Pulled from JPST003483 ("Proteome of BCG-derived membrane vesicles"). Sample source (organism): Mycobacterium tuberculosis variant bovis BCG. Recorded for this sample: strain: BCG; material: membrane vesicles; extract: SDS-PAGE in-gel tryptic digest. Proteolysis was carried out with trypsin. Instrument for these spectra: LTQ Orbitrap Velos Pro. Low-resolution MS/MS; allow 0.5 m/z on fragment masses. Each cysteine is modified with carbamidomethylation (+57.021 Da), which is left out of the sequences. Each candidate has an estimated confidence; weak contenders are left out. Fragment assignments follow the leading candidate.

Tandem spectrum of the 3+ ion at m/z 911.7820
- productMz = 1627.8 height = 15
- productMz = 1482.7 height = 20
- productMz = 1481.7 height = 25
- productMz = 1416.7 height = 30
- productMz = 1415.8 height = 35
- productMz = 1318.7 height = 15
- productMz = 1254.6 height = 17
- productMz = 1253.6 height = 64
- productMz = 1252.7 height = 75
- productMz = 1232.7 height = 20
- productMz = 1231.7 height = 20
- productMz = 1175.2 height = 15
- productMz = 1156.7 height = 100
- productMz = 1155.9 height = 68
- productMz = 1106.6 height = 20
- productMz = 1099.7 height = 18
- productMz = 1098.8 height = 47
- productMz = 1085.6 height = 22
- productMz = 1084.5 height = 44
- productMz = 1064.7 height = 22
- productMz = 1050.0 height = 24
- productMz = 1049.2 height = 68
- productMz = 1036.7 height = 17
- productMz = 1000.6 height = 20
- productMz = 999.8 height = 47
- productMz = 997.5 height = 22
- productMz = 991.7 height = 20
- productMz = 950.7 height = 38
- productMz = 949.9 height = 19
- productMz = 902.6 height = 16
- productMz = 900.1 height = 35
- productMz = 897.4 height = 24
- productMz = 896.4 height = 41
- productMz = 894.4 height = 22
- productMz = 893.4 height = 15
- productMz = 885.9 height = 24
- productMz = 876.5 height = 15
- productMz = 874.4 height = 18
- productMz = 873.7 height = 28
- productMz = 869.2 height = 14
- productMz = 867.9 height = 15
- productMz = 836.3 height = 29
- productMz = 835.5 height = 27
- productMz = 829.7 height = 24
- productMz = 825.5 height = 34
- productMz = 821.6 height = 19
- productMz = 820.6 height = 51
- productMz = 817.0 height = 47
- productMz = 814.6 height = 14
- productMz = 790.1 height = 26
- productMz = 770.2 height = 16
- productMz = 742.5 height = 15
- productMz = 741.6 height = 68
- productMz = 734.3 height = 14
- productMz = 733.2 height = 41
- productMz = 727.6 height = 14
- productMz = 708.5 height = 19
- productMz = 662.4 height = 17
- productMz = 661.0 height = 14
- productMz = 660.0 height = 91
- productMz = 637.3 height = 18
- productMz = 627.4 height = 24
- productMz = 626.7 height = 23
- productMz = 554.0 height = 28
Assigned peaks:
662.4 y5
733.2 y6
896.4 y7
997.5 y8
1084.5 y9
1252.7 y11
1415.8 y12
708.5 y12 2+
1627.8 y14
814.6 y14 2+
949.9 y16 2+
999.8 y17 2+
1049.2 y18 2+
1098.8 y19 2+
873.7 y23 3+
637.3 b6
835.5 b8
991.7 b9
1106.6 b10
554.0 b10 2+
1318.7 b12
660.0 b12 2+
1481.7 b13
741.6 b13 2+
790.1 b14 2+
825.5 b15 2+
869.2 b16 2+
1036.7 b19 2+
1175.2 b21 2+
1231.7 b22 2+
1155.9 y20 2+ or y10
734.3 y6 isotope
897.4 y7 isotope
1085.6 y9 isotope
1253.6 y11 isotope
1416.7 y12 isotope
1482.7 b13 isotope
Match: DLGHDVVVRDPDYPASTYANYLPR [99%]
Bond coverage: 17 of 23
Protein match: Putative amidase AmiB2 (amiB2, P9WQ97)
Protein's organism: Mycobacterium tuberculosis